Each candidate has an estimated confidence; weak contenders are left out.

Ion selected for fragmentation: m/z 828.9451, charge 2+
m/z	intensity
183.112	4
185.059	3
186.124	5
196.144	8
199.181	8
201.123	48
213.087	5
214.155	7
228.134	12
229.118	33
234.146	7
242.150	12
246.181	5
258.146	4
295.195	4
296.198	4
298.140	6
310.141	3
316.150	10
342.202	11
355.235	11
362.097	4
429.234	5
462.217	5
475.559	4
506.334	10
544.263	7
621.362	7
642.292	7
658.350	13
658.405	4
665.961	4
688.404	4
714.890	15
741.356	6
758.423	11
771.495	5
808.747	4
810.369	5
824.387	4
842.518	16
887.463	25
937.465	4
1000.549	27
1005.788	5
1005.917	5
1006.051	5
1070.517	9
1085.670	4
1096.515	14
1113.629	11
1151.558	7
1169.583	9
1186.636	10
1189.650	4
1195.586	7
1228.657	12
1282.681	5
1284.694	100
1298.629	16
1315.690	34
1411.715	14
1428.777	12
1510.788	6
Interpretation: DILSDLIEHDFLVK
Probability correct: 99%
Could also be: none
Mods: none
Formula: C76H121N17O24
Calculated mass: 1655.8770 Da
Precursor mass error: -0.8 ppm
Matched intensity: 50%
Bond coverage: 12 of 13
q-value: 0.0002
Species: Saccharomyces cerevisiae
Neutral mass: 1655.876 Da
Residues the ladder does not order: D1-I2
Annotated peaks: {"201.123": "a(2)", "229.118": "b(2)", "246.181": "y(2)", "298.140": "int(LSD-18)", "316.150": "int(LSD)", "342.202": "b(3)", "429.234": "b(4)", "506.334": "y(4)", "544.263": "b(5)", "621.362": "y(5)", "658.350": "y(11)^2", "714.890": "y(12)^2", "758.423": "y(6)", "887.463": "y(7)", "1000.549": "y(8)", "1113.629": "y(9)", "1151.558": "b(10)", "1228.657": "y(10)", "1298.629": "b(11)", "1315.690": "y(11)", "1411.715": "b(12)", "1428.777": "y(12)", "1510.788": "b(13)"}

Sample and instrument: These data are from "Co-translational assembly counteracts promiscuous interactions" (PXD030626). Species: Saccharomyces cerevisiae. Enzyme used for proteolysis: trypsin. Analysis was carried out on Orbitrap Fusion Lumos. Charge deconvolution was applied to those fragments whose charge was readable.